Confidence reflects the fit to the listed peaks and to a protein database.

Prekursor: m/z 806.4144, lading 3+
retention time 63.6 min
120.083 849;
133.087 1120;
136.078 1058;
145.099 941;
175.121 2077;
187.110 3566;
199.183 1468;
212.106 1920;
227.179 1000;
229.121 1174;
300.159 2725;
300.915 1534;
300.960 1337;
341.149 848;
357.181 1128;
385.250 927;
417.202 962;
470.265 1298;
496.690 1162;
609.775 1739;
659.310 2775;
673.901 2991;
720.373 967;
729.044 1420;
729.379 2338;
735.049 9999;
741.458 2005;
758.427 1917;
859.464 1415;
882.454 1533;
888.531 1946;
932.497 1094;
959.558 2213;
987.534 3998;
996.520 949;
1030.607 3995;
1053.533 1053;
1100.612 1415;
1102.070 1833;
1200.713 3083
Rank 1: DVPNEVNADIIVIGATGLNAVER with a calcium ion in place of two protons (+37.947 Da) (unlocalised) (40%)
Precursor neutral mass: 2416.221 Da
Matched peaks:
* 175.121 = y1+
* 758.427 = y7+
* 859.464 = y8+
* 987.534 = y10+
* 1100.612 = y11+
* 882.454 = y17++
* 996.520 = y19++
* 1053.533 = y20++
* 1102.070 = y21++
* 735.049 = y21+++
* 229.121 = y4-NH3++
* 187.110 = a2+
* 300.159 = int AVE
* 341.149 = int PNE

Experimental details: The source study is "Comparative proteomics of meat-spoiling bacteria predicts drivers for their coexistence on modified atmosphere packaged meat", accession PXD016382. Sample conditions: material: bacterial cells; medium: meat simulation medium; time: exponential growth phase. The digestion used trypsin. Setup: Q Exactive HF-X, HCD.